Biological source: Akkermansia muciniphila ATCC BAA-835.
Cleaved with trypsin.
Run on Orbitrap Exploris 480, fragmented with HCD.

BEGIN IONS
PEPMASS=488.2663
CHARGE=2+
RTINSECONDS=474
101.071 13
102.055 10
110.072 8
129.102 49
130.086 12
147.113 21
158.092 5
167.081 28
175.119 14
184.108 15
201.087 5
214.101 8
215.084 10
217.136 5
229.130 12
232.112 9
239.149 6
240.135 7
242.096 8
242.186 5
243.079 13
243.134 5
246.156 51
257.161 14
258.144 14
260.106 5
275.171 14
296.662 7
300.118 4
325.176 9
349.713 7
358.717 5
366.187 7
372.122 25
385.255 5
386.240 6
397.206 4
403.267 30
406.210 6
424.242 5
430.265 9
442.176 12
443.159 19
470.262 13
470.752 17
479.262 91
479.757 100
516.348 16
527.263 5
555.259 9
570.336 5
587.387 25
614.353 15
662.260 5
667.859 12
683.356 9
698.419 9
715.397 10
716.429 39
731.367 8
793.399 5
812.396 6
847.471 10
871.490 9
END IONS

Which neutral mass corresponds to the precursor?
M = (m/z − 1.00728) × 2 = 974.518 Da.

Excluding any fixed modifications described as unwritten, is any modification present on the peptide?
No, there is none to report.

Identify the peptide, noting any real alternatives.
1) QMEAIKQK [90%]

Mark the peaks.
101.071 = a1, 102.055 = E immonium, 129.102 = y1-H2O, 130.086 = y1-NH3, 147.113 = y1, 201.087 = int(EA), 232.112 = a2, 242.096 = b2-H2O, 242.186 = int(IK), 243.079 = b2-NH3, 257.161 = y2-H2O, 258.144 = y2-NH3, 260.106 = b2, 275.171 = y2, 349.713 = y6-H2O²⁺, 358.717 = y6²⁺, 372.122 = b3-NH3, 385.255 = y3-H2O, 386.240 = y3-NH3, 403.267 = y3, 406.210 = b7-H2O²⁺, 424.242 = y7²⁺, 442.176 = b4-H2O, 443.159 = b4-NH3, 479.262 = precursor-H2O²⁺, 479.757 = precursor-NH3²⁺, 516.348 = y4, 555.259 = b5-H2O, 587.387 = y5, 683.356 = b6-H2O, 698.419 = y6-H2O, 716.429 = y6, 812.396 = b7-NH3, 847.471 = y7
Apparently also in the isolation window: KPASAHGVTPSPSVK (3+), giving 430.265 = y4, 614.353 = y6, 715.397 = y7, 871.490 = y9